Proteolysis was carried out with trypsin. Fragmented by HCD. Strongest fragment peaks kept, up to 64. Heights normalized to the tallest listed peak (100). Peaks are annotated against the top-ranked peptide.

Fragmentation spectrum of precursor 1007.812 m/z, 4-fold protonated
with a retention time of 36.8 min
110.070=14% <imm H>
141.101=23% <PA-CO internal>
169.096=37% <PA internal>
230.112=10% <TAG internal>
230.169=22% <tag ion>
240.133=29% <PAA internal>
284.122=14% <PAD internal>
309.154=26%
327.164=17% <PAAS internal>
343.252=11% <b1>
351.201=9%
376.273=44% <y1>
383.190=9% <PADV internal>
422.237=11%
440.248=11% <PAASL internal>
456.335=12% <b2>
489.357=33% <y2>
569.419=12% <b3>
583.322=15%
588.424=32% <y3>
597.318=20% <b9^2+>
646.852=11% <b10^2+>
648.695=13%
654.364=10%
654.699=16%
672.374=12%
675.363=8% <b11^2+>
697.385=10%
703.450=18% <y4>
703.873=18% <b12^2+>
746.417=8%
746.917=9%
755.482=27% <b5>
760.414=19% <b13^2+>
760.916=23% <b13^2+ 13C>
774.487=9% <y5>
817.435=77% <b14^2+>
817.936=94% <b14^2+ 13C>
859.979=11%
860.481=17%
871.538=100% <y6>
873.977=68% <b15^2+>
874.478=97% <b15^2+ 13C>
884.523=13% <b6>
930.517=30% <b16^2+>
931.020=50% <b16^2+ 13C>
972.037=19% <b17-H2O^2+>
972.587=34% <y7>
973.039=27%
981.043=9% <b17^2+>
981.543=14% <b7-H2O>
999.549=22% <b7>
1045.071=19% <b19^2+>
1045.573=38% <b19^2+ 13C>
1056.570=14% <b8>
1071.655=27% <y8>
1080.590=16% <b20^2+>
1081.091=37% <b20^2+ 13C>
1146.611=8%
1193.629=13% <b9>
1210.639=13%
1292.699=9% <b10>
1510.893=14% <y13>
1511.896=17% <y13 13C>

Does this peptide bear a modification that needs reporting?
Yes, a TMT 6/10/11-plex tag on the N-terminus, deamidation on N7 and a TMT 6/10/11-plex tag on K37.

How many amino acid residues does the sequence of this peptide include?
It contains 37 residues.

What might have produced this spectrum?
[TMT6plex]-LLLADEN[Deamidated]GHVGGINLLTAGAMAGVPAASLVTPADVIK[TMT6plex]
P(correct): 99%

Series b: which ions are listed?
b1, b2, b3, b5, b6, b7, b8, b9, b10, b11, b12, b13, b14, b15, b16, b17, b19 and b20.

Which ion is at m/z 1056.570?
The peak at m/z 1056.570 is b8: the first 8 residues (LLLADENG), charge 1+.

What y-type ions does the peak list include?
y1, y2, y3, y4, y5, y6, y7, y8 and y13.